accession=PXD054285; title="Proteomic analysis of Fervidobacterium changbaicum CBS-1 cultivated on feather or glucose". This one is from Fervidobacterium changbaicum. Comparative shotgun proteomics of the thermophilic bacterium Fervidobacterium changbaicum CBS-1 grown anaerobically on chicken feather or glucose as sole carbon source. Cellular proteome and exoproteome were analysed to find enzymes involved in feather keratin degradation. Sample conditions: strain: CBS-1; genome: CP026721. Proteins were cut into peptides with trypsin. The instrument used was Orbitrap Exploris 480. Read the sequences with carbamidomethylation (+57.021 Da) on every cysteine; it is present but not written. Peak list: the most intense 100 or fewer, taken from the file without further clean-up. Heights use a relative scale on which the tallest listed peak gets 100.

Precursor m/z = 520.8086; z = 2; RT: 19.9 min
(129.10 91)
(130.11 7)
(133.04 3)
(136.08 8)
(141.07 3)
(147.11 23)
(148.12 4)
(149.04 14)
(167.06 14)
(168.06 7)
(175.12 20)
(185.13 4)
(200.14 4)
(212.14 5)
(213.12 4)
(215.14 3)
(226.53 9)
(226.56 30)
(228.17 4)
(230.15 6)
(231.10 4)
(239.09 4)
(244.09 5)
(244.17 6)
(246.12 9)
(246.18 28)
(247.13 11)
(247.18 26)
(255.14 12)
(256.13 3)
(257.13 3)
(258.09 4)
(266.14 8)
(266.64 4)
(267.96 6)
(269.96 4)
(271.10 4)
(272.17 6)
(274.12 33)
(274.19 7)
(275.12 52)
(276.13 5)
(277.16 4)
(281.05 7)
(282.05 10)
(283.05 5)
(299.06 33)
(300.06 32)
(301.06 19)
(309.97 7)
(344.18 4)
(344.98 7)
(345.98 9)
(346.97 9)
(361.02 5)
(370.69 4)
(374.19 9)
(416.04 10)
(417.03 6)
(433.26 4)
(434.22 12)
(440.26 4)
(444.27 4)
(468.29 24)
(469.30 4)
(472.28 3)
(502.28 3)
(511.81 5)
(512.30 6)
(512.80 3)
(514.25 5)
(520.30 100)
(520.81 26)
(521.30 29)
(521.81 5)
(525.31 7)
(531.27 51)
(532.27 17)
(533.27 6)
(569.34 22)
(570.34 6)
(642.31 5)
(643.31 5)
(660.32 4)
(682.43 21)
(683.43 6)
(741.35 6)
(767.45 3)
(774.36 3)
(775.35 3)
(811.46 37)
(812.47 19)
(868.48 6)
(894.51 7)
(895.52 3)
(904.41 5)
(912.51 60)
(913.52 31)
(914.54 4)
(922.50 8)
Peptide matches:
* KTEITPVPR (high)
Mods: none; Mass error: +0.1 ppm; Matched intensity: 27%; Bonds covered: 7 of 8; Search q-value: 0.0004; Species: Fervidobacterium changbaicum; Order taken from the database: P6-V7
Peak assignments: 175.12 y(1), 272.17 y(2), 468.29 y(4), 569.34 y(5), 682.43 y(6), 811.46 y(7), 912.51 y(8), 230.15 b(2), 472.28 b(4), 255.14 y(2)-NH3, 894.51 y(8)-H2O, 212.14 b(2)-H2O, 213.12 b(2)-NH3, 511.81 precursor-H2O²⁺, 512.30 precursor-NH3²⁺, 520.81 precursor²⁺, 344.18 internal-TEI, 469.30 y(4) iso1, 512.80 precursor-NH3²⁺ iso1, 570.34 y(5) iso1, 683.43 y(6) iso1, 812.47 y(7) iso1, 895.52 y(8)-H2O iso1, 913.52 y(8) iso1